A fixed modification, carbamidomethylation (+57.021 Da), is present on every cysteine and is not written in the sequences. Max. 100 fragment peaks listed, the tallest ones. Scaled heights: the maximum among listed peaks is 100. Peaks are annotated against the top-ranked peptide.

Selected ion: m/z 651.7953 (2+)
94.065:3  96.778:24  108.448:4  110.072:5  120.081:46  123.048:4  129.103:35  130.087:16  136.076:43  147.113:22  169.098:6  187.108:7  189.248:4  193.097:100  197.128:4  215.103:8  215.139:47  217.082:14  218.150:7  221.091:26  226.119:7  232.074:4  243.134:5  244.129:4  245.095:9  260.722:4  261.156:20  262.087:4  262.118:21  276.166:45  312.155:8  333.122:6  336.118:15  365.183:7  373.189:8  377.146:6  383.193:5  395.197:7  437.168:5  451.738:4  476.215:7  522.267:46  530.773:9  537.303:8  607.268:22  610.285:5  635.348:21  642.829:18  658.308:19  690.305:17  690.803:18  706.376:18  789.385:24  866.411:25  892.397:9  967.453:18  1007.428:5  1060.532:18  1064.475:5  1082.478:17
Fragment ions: 147.113 is y1+ | 261.156 is y2+ | 522.267 is y5+ | 635.348 is y6+ | 706.376 is y7+ | 866.411 is y8+ | 967.453 is y9+ | 1082.478 is y10+ | 221.091 is b2+ | 336.118 is b3+ | 437.168 is b4+ | 129.103 is y1-H2O+ | 130.087 is y1-NH3+ | 244.129 is y2-NH3+ | 1064.475 is y10-H2O+ | 193.097 is a2+ | 217.082 is int. DT | 232.074 is int. CA | 262.087 is int. TC | 262.118 is int. FN | 333.122 is int. TCA | 120.081 is imm F | 136.076 is imm Y
Sequence: GYDTCAIGGFNK
Conf.: very strong, 99%
Chemical formula: C56H83N15O19S
Share of listed intensity explained: 56%
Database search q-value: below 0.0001
Organism: Bacillus subtilis
Measured neutral mass: 1301.576 Da

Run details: Species listed for the study: Escherichia coli and Bacillus subtilis subsp. subtilis 6051-HGW. Experimental condition: strain: ATCC 6051; material: cells; medium: Bacillus minimal medium with glucose; treatment: glucose-2-13C labeling; dose: 0% 13C2 glucose (natural abundance). Protease used: trypsin. Fragmentation by HCD; spectra measured on Q Exactive Plus.